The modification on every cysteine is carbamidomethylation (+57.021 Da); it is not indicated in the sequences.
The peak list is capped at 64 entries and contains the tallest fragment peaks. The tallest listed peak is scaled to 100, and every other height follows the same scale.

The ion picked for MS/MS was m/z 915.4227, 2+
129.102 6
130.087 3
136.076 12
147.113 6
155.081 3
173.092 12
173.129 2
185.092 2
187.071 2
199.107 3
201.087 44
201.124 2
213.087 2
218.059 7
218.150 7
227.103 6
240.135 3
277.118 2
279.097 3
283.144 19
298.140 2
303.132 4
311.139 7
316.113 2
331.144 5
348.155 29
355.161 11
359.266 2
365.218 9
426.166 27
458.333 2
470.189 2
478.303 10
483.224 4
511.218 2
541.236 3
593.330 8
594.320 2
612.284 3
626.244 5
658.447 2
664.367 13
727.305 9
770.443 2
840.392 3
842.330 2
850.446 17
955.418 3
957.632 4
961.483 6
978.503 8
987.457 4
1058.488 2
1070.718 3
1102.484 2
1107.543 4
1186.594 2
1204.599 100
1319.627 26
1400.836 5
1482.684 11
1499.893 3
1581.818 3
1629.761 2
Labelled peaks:
147.113 y1
218.150 y2
365.218 y3
478.303 y4
593.330 y5
664.367 y6
850.446 y7
978.503 y8
1107.543 y9
1204.599 y10
1319.627 y11
1482.684 y12
1629.761 y13
201.087 b2
348.155 b3
511.218 b4
626.244 b5
129.102 y1-H2O
130.087 y1-NH3
201.124 y2-NH3
961.483 y8-NH3
1186.594 y10-H2O
173.092 a2
483.224 a4
185.092 internal DP-CO
187.071 internal AD
199.107 internal PE-CO
213.087 internal DP
227.103 internal PE
277.118 internal EF
279.097 internal YD
283.144 internal FY-CO
311.139 internal FY
355.161 internal PEQ
426.166 internal FYD
470.189 internal DPEQ
727.305 internal PEQWAD
136.076 Imm-Y
Hits:
  AEFYDPEQWADLFAK (0.99)
Formula: C87H116N18O26
Calculated mass: 1828.8308 Da
Error: +0.0 ppm
Explained intensity: 85%
Measured neutral mass: 1828.831 Da
Order taken from the database: A1-E2

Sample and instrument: organism=Nematostella vectensis. Proteins were digested with trypsin. Acquired on Q Exactive. Fragment m/z values are singly charged equivalents where a charge could be assigned, and as recorded otherwise.